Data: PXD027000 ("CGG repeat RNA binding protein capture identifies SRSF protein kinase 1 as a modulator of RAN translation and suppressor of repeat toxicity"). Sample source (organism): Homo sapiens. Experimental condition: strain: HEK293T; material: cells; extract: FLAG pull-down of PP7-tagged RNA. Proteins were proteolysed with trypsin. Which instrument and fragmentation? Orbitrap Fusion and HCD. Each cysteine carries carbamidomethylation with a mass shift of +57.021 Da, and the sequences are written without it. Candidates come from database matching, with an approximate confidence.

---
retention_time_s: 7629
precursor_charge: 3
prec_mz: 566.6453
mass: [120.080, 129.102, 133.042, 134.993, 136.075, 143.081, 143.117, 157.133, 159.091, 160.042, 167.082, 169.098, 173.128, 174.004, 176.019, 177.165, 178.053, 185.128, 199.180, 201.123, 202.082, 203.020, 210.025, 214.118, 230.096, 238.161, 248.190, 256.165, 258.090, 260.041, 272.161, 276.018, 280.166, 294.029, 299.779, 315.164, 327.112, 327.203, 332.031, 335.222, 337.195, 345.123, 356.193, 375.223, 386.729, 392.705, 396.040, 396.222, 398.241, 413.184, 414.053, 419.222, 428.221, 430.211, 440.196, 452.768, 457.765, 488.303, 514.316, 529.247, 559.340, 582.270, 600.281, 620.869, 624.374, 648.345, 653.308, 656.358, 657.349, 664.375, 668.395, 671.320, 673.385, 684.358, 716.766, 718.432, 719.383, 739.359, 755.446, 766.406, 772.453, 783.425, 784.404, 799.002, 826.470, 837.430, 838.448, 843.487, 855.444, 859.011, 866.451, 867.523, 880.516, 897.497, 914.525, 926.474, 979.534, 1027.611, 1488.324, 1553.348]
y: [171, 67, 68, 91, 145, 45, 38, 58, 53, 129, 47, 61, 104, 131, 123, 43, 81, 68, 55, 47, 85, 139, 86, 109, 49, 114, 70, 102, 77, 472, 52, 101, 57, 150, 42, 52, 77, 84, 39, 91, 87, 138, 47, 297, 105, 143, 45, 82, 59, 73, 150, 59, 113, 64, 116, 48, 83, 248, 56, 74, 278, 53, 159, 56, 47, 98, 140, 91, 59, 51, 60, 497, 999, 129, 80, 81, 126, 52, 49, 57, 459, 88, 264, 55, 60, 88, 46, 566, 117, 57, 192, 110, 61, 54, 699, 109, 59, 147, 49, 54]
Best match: CPSIAAAIAAVNALHGR[Label:13C(6)]
Match confidence: 85%
Competing matches: PCSIAAAIAAVNALHGR[Label:13C(6)] [10%]
Two adjacent residues could be the other way round.
Modifications: a heavy SILAC label on R17; Calculated mass: 1696.9138 Da; Error: +0.1 ppm; Intensity explained: 58%; Protein: RNA-binding protein 39 (RBM39, Q14498); Order not shown by the fragments: C1-P2, G16-R17
Identified fragments, taking the likeliest candidate: y2+ = 238.161; y3+ = 375.223; y4+ = 488.303; y5+ = 559.340; y6+ = 673.385; y6++ = 337.195; y7+ = 772.453; y7++ = 386.729; y8+ = 843.487; y9+ = 914.525; y9++ = 457.765; y10+ = 1027.611; y13++ = 620.869; b2+ = 258.090; b3+ = 345.123; b5+ = 529.247; b6+ = 600.281; b7+ = 671.320; b8+ = 784.404; b9+ = 855.444; b10+ = 926.474; y6-NH3+ = 656.358; y8-NH3+ = 826.470; y9-NH3+ = 897.497; b3-H2O+ = 327.112; b4-H2O+ = 440.196; b6-H2O+ = 582.270; b7-H2O+ = 653.308; b9-H2O+ = 837.430; a1+ = 133.042; a2+ = 230.096; int(AA) = 143.081; int(IA-CO) = 157.133; int(SI-CO) = 173.128; int(IA) = 185.128; int(SI) = 201.123; int(VN) = 214.118; int(IAA) = 256.165; int(SIA) = 272.161; int(IAAA) = 327.203; int(AAVN) = 356.193; int(VNAL) = 398.241